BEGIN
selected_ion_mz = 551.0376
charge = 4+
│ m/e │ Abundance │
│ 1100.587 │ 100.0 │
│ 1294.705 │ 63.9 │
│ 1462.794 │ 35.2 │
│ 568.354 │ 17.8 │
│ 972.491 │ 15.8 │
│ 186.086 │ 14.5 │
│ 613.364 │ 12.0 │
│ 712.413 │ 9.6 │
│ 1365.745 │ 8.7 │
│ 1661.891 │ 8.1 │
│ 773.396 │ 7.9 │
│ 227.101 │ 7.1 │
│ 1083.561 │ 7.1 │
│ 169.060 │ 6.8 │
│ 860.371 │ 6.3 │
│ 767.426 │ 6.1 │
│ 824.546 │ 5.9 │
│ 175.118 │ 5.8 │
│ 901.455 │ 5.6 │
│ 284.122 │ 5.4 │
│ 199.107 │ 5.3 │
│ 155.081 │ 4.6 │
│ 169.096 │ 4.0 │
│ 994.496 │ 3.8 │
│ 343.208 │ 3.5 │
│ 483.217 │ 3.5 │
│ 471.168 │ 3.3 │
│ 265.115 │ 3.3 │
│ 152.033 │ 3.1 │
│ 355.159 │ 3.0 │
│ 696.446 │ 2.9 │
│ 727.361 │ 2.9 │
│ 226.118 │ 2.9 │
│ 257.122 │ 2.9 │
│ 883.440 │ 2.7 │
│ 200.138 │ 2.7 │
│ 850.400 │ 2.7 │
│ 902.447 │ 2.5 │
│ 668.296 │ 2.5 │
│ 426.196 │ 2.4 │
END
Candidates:
- GQAGPEGAAPAPEEDKKPKPAR [very high]
Mods: none; Chemical formula: C94H153N29O32; Monoisotopic mass: 2200.1236 Da; Error: -1.1 ppm; Share of listed intensity explained: 54%; Backbone bonds with an ion: 12 of 21; Order not fixed by the main ion series: G1-Q2, G4-E6, G7-A8, P12-D15, P18-K19, P20-A21
Ion assignments: 175.118 y1, 343.208 y3, 568.354 y5, 696.446 y6, 824.546 y7, 1294.705 y11, 1365.745 y12, 1462.794 y13, 767.426 y14^2, 1661.891 y16, 186.086 b2, 257.122 b3, 668.296 b8, 169.060 b2-NH3, 155.081 internal-GP, 169.096 internal-AP, 199.107 internal-PE-CO, 226.118 internal-AGP, 227.101 internal-PE, 284.122 internal-GPE, 355.159 internal-AGPE, 426.196 internal-PEGAA, 471.168 internal-PEED, 727.361 internal-PEEDKK

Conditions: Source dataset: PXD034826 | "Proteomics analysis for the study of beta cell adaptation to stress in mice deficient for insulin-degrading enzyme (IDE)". Taxon: Mus musculus. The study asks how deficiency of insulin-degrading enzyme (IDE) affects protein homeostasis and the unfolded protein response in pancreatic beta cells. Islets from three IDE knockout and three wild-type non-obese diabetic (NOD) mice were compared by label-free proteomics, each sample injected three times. The sample: strain: NOD; material: pancreatic islets. Digestion was done with trypsin. Acquired on timsTOF. Charge deconvolution was applied to those fragments whose charge was readable.